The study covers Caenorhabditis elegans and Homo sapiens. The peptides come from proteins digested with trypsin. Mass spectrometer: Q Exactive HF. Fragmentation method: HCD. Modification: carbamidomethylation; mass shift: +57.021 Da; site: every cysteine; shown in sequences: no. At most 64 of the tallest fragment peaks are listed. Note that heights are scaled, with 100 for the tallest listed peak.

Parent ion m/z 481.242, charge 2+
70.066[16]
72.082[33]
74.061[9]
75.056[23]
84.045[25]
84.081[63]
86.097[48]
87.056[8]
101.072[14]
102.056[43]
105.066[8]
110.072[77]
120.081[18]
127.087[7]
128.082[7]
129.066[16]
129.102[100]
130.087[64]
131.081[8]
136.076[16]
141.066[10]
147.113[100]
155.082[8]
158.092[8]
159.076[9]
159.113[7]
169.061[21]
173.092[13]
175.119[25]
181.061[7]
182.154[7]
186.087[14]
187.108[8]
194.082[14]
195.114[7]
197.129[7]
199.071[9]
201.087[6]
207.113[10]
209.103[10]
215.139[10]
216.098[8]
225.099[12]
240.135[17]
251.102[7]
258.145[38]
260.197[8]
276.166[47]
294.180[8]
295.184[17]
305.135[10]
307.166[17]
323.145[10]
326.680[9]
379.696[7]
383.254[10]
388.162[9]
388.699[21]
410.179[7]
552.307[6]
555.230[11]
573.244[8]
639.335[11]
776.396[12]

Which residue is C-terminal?
Lysine, written K.

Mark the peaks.
147.113 = y1, 552.307 = y4, 639.335 = y5, 776.396 = y6, 388.699 = y6^2+, 186.087 = b2, 323.145 = b3, 410.179 = b4, 573.244 = b5, 129.102 = y1-H2O, 130.087 = y1-NH3, 258.145 = y2-H2O, 379.696 = y6-H2O^2+, 169.061 = b2-NH3, 305.135 = b3-H2O, 555.230 = b5-H2O, 158.092 = a2, 225.099 = internal-HS, 251.102 = internal-SY, 388.162 = internal-HSY, 84.045 = imm E-H2O, 84.081 = imm K-NH3, 86.097 = imm L/I, 101.072 = imm Q, 102.056 = imm E, 110.072 = imm H, 136.076 = imm Y

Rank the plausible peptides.
GQHSYIEK
Probability correct: 0.99

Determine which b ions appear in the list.
b2, b3, b4 and b5.

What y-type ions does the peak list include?
y1, y4, y5 and y6.

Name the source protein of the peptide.
Ribosome biogenesis protein BRX1 homolog (K12H4.3, P34524, Caenorhabditis elegans), residues 276 to 283.

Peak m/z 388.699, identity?
m/z 388.699 is assigned as y6^2+, that is, the last 6 residues (HSYIEK), charge 2+.